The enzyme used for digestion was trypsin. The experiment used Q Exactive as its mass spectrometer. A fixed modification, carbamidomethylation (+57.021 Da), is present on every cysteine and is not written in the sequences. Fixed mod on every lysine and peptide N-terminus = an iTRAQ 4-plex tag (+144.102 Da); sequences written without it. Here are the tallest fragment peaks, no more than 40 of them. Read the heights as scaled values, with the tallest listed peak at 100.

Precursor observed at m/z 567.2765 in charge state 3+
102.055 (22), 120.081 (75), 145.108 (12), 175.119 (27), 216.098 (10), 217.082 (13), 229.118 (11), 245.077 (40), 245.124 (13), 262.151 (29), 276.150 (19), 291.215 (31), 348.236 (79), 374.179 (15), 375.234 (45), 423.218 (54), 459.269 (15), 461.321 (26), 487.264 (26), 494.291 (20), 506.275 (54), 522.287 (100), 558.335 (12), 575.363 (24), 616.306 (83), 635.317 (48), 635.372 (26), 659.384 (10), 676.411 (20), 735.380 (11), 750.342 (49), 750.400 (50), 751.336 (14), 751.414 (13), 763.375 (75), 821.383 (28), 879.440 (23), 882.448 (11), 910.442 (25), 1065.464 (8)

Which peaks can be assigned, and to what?
522.29 [b3] | 120.08 [F immonium] | 506.28 [y4] | 423.22 [b2] | 750.40 [b5] | 750.34 [y6] | 635.32 [y5] | 375.23 [y3] | 245.08 [internal DE] | 262.15 [y2] | 821.38 [y7] | 175.12 [y1] | 635.37 [b4] | 879.44 [b6] | 102.06 [E immonium] | 494.29 [a3] | 276.15 [b1] | 245.12 [y2-17] | 217.08 [internal DE-28] | 145.11 [whole tag] | 229.12 [internal LD]

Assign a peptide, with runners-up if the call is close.
#1 MFVLDEADEMLSR (prob. 0.99)